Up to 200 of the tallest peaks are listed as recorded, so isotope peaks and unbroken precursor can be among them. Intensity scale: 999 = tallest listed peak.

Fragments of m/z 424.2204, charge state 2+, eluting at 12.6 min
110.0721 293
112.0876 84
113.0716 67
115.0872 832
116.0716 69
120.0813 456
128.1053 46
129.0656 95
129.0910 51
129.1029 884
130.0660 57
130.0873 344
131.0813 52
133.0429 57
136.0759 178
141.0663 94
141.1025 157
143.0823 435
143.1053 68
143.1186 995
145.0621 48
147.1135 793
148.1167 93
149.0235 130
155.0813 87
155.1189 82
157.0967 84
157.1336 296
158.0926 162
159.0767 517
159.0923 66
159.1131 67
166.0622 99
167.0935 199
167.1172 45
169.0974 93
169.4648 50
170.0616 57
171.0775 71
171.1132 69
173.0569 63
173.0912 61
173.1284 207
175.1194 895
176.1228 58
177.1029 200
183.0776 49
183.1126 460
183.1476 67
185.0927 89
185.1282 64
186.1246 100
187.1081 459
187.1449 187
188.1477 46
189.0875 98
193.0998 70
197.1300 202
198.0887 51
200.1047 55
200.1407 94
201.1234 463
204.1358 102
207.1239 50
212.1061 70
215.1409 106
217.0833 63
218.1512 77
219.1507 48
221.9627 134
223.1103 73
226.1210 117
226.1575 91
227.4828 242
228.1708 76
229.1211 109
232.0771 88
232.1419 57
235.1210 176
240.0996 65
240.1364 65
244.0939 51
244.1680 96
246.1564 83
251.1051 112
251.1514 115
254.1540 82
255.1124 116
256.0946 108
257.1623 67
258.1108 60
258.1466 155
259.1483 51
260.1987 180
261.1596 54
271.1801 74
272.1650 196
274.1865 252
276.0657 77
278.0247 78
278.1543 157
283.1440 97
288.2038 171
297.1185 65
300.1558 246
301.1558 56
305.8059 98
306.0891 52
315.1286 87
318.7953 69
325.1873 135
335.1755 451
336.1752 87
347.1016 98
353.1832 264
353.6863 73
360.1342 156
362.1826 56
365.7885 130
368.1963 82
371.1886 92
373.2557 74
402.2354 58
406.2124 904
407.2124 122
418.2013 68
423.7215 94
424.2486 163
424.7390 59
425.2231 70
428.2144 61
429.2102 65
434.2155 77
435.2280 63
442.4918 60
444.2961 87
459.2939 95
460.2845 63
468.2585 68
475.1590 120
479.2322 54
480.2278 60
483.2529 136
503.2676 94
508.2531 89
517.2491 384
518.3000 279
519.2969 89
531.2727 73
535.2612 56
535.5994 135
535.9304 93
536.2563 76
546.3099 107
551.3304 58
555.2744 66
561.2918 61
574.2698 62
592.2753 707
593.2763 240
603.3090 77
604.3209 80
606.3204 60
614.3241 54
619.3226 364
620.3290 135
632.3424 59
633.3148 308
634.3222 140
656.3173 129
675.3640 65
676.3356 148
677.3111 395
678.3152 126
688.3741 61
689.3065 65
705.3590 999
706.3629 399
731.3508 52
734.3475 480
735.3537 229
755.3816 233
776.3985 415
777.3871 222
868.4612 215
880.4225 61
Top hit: AALE[+57.0215]AGMK, 0.90
Share of listed intensity explained: 28% | Bonds covered: 7 of 7 | Neutral mass: 846.426 Da
Assignments: 147.1135 y1+, 278.1543 y2+, 335.1755 y3+, 406.2124 y4+, 592.2753 y5+, 705.3590 y6+, 353.1832 y6++, 776.3985 y7+, 143.0823 b2+, 129.1029 y1-H2O+, 130.0873 y1-NH3+, 574.2698 y5-H2O+, 115.0872 a2+, 228.1708 a3+, 297.1185 internal-E[+57.0215]AG-H2O, 315.1286 internal-E[+57.0215]AG, 428.2144 internal-LE[+57.0215]AG, 148.1167 y1+ M+1, 353.6863 y6++ M+1, 407.2124 y4+ M+1, 593.2763 y5+ M+1, 706.3629 y6+ M+1

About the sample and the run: The sample was digested using trypsin. Spectra were recorded on Q Exactive HF using HCD fragmentation.